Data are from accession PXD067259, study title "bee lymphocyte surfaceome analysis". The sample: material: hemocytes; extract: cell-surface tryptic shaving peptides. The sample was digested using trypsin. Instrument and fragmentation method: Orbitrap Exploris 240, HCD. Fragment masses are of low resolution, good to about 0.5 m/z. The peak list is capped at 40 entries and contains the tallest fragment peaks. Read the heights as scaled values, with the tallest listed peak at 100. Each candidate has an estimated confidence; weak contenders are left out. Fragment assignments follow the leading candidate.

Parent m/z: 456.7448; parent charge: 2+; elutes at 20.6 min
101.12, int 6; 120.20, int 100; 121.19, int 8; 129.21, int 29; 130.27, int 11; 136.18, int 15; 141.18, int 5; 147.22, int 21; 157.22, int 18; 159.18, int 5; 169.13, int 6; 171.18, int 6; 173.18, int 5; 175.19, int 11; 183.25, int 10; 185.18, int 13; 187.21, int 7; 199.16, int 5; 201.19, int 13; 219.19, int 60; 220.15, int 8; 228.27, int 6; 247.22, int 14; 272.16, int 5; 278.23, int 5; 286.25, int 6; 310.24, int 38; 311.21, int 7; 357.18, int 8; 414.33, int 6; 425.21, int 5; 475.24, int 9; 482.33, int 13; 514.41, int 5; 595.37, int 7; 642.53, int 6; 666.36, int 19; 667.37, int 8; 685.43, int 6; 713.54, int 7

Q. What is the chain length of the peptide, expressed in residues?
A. 8 residues long.

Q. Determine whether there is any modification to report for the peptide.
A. Nope.

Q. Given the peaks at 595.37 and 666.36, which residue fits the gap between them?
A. A gap of 70.99 fits alanine (A), residue mass 71.04.

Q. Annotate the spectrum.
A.
| m/z | ion |
|---|---|
| 147.22 | y1 |
| 310.24 | y2 |
| 425.21 | y3 |
| 482.33 | y4 |
| 595.37 | y5 |
| 666.36 | y6 |
| 247.22 | b2 |
| 129.21 | y1-H2O |
| 414.33 | b4-NH3 |
| 219.19 | a2 |
| 136.18 | Imm-Y |
| 667.37 | y6+i |

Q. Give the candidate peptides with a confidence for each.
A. FVAIGDYK
Assignment confidence: confident, 99%